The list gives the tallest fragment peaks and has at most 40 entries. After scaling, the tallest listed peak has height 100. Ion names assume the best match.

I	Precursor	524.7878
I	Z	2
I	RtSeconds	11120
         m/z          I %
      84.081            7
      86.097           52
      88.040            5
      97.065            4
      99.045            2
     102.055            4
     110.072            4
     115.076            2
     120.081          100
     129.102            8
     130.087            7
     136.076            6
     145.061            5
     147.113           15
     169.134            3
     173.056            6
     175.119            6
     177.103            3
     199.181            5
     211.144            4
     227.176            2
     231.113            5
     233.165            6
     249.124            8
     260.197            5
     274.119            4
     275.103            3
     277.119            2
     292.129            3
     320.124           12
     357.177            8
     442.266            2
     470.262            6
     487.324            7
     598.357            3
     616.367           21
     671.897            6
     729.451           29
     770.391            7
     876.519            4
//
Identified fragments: 84.081 is immonium K-NH3; 86.097 is immonium L/I; 88.040 is a(1); 102.055 is immonium E; 120.081 is immonium F; 129.102 is y(1)-H2O; 130.087 is y(1)-NH3; 145.061 is a(2); 147.113 is y(1); 173.056 is b(2); 199.181 is internal LI-CO; 227.176 is internal LI; 260.197 is y(2); 292.129 is a(3); 320.124 is b(3); 357.177 is internal LEN; 470.262 is internal LENL; 487.324 is y(4); 598.357 is y(5)-H2O; 616.367 is y(5); 729.451 is y(6); 876.519 is y(7)
Best match: DGFLENLIK [firm]
Mods: none | Theoretical neutral mass: 1047.5601 Da | Matched intensity: 80% | Bonds covered: 6 of 8 | Species: Drosophila melanogaster

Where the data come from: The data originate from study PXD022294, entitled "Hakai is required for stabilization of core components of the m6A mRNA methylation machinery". The sample was taken from Drosophila melanogaster. Sample details: strain: S2R+; material: cells; genotype: control knockdown (lacZ dsRNA). The protein sample was treated with trypsin for digestion. For these measurements the instrument was Q Exactive Plus and fragmentation was done by HCD.